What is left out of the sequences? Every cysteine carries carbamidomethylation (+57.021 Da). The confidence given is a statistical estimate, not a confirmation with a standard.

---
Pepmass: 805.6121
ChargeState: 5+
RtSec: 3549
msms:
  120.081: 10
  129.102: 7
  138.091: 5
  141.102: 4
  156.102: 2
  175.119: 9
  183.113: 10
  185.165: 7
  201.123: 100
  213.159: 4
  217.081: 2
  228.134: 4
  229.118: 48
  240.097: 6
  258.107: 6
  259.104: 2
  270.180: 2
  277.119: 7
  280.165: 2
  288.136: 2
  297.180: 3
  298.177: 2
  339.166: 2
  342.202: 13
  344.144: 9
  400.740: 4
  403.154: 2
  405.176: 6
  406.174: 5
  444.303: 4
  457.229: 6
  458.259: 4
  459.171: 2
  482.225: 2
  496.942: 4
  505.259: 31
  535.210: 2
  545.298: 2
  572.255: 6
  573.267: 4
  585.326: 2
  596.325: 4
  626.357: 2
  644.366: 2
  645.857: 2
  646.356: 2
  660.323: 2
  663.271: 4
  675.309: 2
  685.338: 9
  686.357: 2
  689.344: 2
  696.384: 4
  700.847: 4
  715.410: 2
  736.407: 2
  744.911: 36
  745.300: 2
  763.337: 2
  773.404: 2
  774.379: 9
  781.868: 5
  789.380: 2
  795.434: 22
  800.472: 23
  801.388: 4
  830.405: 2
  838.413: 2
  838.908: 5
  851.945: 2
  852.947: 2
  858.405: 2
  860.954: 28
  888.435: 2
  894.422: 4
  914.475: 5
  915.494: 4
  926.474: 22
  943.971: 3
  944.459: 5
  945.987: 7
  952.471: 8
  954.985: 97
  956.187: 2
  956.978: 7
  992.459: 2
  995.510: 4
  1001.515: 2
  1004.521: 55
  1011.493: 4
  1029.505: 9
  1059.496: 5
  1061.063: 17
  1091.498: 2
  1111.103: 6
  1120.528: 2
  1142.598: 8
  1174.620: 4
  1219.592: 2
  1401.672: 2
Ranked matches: {"DLIDDLKSELSGNFEQVIVGMMTPTVLYDVQELRR": 0.99}
Modified residues: none
Mass error: -2.3 ppm
Matched intensity: 80%
From protein: Annexin A4 (ANXA4, P09525)
Residues: 63-97
Organism: Homo sapiens
Observed mass: 4023.024 Da
Residues the ladder does not order: D1-L2, K7-E9, S11-N13, Q16-V17, L27-Y28, V30-E32, L33-R34
Marked peaks: 175.119 -> y1 | 444.303 -> y3 | 800.472 -> y6 | 400.740 -> y6^2 | 915.494 -> y7 | 596.325 -> y9^2 | 645.857 -> y10^2 | 696.384 -> y11^2 | 744.911 -> y12^2 | 496.942 -> y12^3 | 795.434 -> y13^2 | 860.954 -> y14^2 | 926.474 -> y15^2 | 954.985 -> y16^2 | 1004.521 -> y17^2 | 1061.063 -> y18^2 | 1174.620 -> y20^2 | 229.118 -> b2 | 342.202 -> b3 | 457.229 -> b4 | 572.255 -> b5 | 685.338 -> b6 | 1029.505 -> b9 | 1142.598 -> b10 | 700.847 -> b13^2 | 774.379 -> b14^2 | 838.908 -> b15^2 | 952.471 -> b17^2 | 851.945 -> y14-H2O^2 | 945.987 -> y16-H2O^2 | 995.510 -> y17-H2O^2 | 1011.493 -> b9-H2O | 894.422 -> b16-NH3^2 | 201.123 -> a2 | 1001.515 -> a9 | 185.165 -> int(VI-CO) | 213.159 -> int(VI) | 217.081 -> int(SE) | 228.134 -> int(QV) | 240.097 -> int(EQ-H2O) | 258.107 -> int(EQ) | 259.104 -> int(SGN) | 270.180 -> int(IVG) | 277.119 -> int(FE) | 280.165 -> int(PTV-H2O) | 288.136 -> int(VGM) | 298.177 -> int(PTV) | 344.144 -> int(IDD) | 405.176 -> int(FEQ) | 406.174 -> int(SGNF) | 458.259 -> int(LKSE) | 120.081 -> imm F | 646.356 -> y10^2+i

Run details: Origin (species): Homo sapiens. Digestion: trypsin. Note that fragmentation was by HCD.